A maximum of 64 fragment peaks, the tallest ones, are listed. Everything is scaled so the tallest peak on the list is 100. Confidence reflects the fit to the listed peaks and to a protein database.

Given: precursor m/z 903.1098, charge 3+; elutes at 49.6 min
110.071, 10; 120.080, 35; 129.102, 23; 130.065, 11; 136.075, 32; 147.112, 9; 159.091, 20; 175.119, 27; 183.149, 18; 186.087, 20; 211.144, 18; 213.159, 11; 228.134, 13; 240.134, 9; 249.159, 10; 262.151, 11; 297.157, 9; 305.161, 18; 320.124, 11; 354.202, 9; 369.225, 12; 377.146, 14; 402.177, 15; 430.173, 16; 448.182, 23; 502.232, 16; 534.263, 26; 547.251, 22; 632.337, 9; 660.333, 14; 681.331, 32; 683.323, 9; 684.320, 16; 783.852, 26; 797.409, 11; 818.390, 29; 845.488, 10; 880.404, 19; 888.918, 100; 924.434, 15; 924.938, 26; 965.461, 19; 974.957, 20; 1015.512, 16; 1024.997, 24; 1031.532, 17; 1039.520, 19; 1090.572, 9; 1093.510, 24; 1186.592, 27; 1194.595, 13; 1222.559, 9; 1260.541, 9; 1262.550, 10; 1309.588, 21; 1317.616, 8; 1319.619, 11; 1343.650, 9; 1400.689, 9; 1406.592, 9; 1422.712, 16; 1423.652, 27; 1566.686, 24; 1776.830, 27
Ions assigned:
y1	175.119
y2	262.151
y5	534.263
y6	681.331
y7	818.390
y8	965.461
y9	1093.510
y10	1222.559
y11	1309.588
y13	1566.686
y13++	783.852
y15	1776.830
y15++	888.918
y16++	924.434
y17++	974.957
b3	186.087
b5	448.182
b6	547.251
b7	660.333
y12-NH3	1406.592
y15-NH3++	880.404
b5-H2O	430.173
a7	632.337
internal-PI-CO	183.149
internal-PI	211.144
internal-VL	213.159
internal-GFD	320.124
internal-PIE(+14.02)	354.202
internal-GGFD	377.146
internal-PIE(+14.02)NSE	684.320
imm H	110.071
imm F	120.080
y16++ M+1	924.938
Proposed peptide: AGGFDVLVTAPIE(+14.02)NSEQFHFSGQSR (confidence 0.90)
Modifications: methylation on E13
Calculated mass: 2706.3038 Da
Error: +1.4 ppm
Share of listed intensity explained: 61%
Cleavages seen: 17 of 24
Order not shown by the fragments: A1-G3, F4-D5, P11-I12, E13-N14, S21-Q23

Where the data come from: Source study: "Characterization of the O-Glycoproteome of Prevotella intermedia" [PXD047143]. The sample was taken from Prevotella intermedia ATCC 25611 = DSM 20706. The sample: strain: ATCC 25611. The digest was prepared with trypsin. Run on Orbitrap Fusion Lumos.